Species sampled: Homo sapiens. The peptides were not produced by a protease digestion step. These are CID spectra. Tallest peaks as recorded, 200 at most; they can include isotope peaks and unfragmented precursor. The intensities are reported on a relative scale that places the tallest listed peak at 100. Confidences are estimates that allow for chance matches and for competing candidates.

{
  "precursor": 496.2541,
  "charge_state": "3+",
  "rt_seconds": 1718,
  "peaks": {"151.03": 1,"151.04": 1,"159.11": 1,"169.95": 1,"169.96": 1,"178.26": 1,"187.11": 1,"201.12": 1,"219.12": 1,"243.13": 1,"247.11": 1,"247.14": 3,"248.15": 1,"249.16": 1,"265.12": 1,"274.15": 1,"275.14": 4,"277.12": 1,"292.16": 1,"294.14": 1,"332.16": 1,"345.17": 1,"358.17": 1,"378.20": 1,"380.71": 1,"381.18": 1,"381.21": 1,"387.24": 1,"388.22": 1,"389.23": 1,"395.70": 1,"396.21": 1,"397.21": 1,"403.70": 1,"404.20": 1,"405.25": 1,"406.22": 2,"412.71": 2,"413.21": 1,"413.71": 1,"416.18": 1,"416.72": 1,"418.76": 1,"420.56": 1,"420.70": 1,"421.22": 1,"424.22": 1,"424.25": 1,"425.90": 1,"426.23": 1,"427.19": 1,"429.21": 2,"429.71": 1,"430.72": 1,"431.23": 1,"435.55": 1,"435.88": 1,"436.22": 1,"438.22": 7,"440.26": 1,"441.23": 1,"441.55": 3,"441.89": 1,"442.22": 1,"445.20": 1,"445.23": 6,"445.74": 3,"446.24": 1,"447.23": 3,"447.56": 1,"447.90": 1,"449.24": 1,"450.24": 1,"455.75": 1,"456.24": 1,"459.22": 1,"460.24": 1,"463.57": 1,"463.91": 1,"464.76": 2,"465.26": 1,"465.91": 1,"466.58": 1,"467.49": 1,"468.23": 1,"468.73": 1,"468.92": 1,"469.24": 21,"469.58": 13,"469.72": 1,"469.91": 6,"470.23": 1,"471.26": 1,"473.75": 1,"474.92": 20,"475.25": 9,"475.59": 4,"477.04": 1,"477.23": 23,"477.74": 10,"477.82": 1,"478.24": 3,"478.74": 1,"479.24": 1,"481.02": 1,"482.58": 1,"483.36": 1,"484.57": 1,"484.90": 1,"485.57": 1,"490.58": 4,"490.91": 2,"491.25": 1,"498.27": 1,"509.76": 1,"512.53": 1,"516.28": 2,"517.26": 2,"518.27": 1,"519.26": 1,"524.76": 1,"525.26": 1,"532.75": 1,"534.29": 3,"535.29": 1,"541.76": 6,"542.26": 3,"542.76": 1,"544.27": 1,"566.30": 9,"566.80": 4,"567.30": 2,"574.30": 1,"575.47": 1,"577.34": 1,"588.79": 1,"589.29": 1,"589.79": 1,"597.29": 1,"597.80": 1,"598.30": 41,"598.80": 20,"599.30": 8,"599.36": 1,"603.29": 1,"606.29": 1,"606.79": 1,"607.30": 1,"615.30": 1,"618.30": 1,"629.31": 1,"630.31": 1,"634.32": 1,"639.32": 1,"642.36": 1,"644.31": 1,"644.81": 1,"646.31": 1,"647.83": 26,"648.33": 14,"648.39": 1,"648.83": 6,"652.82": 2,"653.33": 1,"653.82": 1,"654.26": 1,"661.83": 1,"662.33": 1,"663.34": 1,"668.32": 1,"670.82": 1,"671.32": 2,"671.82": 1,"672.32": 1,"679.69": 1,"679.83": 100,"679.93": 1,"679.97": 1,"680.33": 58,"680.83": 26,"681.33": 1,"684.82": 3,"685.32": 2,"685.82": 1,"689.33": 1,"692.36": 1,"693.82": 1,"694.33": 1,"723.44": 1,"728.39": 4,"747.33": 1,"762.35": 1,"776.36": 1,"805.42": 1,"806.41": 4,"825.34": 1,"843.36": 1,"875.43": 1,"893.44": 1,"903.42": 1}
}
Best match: KYLEERAM(ox)RQF, confident, 99%
Mods: oxidation on M8
Calculated monoisotopic mass: 1485.7398 Da
Backbone bonds with an ion: 8 of 10
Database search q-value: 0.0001
From protein: Angiomotin-like protein 2 (AMOTL2, Q9Y2J4)
Protein positions: 572-582
Taxon: Homo sapiens
Precursor neutral mass: 1485.740 Da
Stretches of unproven order: A7-M8, Q10-F11
Interpreted peaks: 679.83 (y10²⁺), 680.33 (y10²⁺ iso1), 598.30 (y9²⁺), 680.83 (y10²⁺ iso2), 647.83 (y10-CH4SO²⁺), 477.23 (y7²⁺), 598.80 (y9²⁺ iso1), 474.92 (p-CH4SO³⁺), 648.33 (y10-CH4SO²⁺ iso1), 477.74 (y7²⁺ iso1), 475.25 (p-CH4SO³⁺ iso1), 566.30 (y9-CH4SO²⁺), 599.30 (y9²⁺ iso2), 445.23 (y7-CH4SO²⁺), 541.76 (y8²⁺), 648.83 (y10-CH4SO²⁺ iso2), 566.80 (y9-CH4SO²⁺ iso1), 475.59 (p-CH4SO³⁺ iso2), 275.14 (b2-NH3), 490.58 (p-NH3³⁺), 478.24 (y7²⁺ iso2), 534.29 (b4), 542.26 (y8²⁺ iso1), 445.74 (y7-CH4SO²⁺ iso1), 517.26 (b4-NH3), 412.71 (y6²⁺), 490.91 (p-NH3³⁺ iso1), 652.82 (b10-NH3²⁺), 516.28 (b4-H2O), 671.32 (y10-NH3²⁺), 567.30 (y9-CH4SO²⁺ iso2), 388.22 (b3-NH3), 670.82 (y10-H2O²⁺), 518.27 (b4-NH3 iso1), 468.23 (y7-H2O²⁺), 292.16 (b2), 509.76 (y8-CH4SO²⁺), 542.76 (y8²⁺ iso2), 468.73 (y7-H2O²⁺ iso1), 653.33 (b10-NH3²⁺ iso1), 413.21 (y6²⁺ iso1), 671.82 (y10-NH3²⁺ iso1), 589.29 (y9-H2O²⁺), 478.74 (y7²⁺ iso3), 446.24 (y7-CH4SO²⁺ iso2), 588.79 (b9-NH3²⁺), 532.75 (y8-H2O²⁺), 672.32 (y10-NH3²⁺ iso2), 535.29 (b4 iso1), 681.33 (y10²⁺ iso3), 668.32 (y5), 380.71 (y6-CH4SO²⁺), 274.15 (b2-H2O), 405.25 (b3), 589.79 (y9-H2O²⁺ iso1), 387.24 (b3-H2O), 277.12 (y2-NH3), 450.24 (y3), 646.31 (b5-NH3), 653.82 (b10-NH3²⁺ iso2), 243.13 (internal-LE), 491.25 (p-NH3³⁺ iso2), 381.21 (y6-CH4SO²⁺ iso1), 663.34 (b5), 413.71 (y6²⁺ iso2), 389.23 (b3-NH3 iso1), 294.14 (y2)